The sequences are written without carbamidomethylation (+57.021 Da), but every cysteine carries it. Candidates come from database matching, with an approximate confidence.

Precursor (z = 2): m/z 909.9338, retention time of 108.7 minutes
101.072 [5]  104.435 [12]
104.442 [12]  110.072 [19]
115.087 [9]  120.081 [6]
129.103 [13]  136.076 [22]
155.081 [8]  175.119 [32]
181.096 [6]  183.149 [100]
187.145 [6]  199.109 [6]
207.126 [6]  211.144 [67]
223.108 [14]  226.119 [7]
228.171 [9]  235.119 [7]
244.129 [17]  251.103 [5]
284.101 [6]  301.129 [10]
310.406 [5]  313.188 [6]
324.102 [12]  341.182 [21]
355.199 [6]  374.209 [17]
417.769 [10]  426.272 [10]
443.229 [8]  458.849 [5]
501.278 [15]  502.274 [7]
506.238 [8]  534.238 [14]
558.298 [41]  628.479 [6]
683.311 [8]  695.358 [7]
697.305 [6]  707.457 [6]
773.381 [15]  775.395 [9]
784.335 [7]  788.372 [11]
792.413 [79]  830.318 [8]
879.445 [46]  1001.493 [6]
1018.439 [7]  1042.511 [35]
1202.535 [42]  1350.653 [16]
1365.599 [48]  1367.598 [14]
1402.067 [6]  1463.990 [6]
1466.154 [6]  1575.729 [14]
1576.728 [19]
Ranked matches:
1. SGVPIYCYSPHGPTQR: 0.99
Mods: only the fixed ones | Formula: C80H119N23O24S | Mass error: +0.6 ppm | Bonds covered: 11 of 15 | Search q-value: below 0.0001 | Species: Bordetella bronchiseptica
Peak assignments: y1 (175.119), y4 (501.278), y5 (558.298), y6 (695.358), y7 (792.413), y8 (879.445), y9 (1042.511), y10 (1202.535), y11 (1365.599), y11^2 (683.311), y13 (1575.729), y13^2 (788.372), b3 (244.129), b4 (341.182), y7-17 (775.395), b3-18 (226.119), a4 (313.188), internal GP (155.081), internal PT-18 (181.096), internal PI-28 (183.149), internal PT (199.109), internal PH-28 (207.126), internal PI (211.144), internal YS-28 (223.108), internal PH (235.119), internal YS (251.103), internal YC (324.102), internal PIY (374.209), internal PIYC (534.238), internal PIYCY (697.305), internal PIYCYS (784.335), Q immonium (101.072), H immonium (110.072), Y immonium (136.076), y13 M+1 (1576.728)

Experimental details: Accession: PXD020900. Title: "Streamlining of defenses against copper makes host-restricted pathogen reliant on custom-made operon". The sample derives from Bordetella bronchiseptica. Conditions of this sample: material: cells; medium: Stainer-Scholte medium. Digestion enzyme: trypsin. The spectra were recorded on Q Exactive.